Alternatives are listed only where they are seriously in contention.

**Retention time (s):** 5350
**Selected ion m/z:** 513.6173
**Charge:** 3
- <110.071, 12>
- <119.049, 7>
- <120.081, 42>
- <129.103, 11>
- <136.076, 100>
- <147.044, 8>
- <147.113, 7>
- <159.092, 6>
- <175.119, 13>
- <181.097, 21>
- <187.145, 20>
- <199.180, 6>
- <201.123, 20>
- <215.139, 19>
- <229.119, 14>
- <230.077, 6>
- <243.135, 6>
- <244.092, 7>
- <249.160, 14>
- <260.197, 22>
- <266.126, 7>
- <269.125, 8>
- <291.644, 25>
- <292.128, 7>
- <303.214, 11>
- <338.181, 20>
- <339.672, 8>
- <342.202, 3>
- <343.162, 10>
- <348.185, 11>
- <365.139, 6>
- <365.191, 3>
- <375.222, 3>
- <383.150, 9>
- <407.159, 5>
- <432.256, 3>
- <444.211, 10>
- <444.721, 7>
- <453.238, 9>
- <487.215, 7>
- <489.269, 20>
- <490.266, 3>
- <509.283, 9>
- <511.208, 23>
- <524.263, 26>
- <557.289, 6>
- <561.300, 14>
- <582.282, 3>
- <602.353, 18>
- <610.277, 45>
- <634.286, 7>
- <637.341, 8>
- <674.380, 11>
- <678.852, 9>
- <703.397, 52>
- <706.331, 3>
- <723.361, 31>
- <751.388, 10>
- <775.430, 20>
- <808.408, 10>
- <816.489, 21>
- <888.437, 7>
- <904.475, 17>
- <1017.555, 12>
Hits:
1. NMHQVLITLNDLK [very high, 99%]
PTMs: none
Molecular formula: C67H115N19O20S
Protein: Apple domain-containing protein (NEMVEDRAFT_v1g244226, A7SC13)
Species: Nematostella vectensis
Neutral mass: 1537.830 Da
Stretches of unproven order: N1-H3
Identified fragments:
m/z 110.071: H immonium
m/z 129.103: y(1)-H2O
m/z 147.113: y(1)
m/z 260.197: y(2)
m/z 343.162: internal LND
m/z 365.139: b(3)-H2O
m/z 365.191: internal HQV
m/z 375.222: y(3)
m/z 383.150: b(3)
m/z 444.211: internal TLND
m/z 489.269: y(4)
m/z 511.208: b(4)
m/z 582.282: a(5)
m/z 602.353: y(5)
m/z 610.277: b(5)
m/z 703.397: y(6)
m/z 706.331: b(6)-NH3
m/z 723.361: b(6)
m/z 816.489: y(7)

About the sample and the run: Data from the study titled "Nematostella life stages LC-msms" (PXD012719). The origin of the sample is Nematostella vectensis. Protease: trypsin. Spectra were recorded on Q Exactive using HCD fragmentation.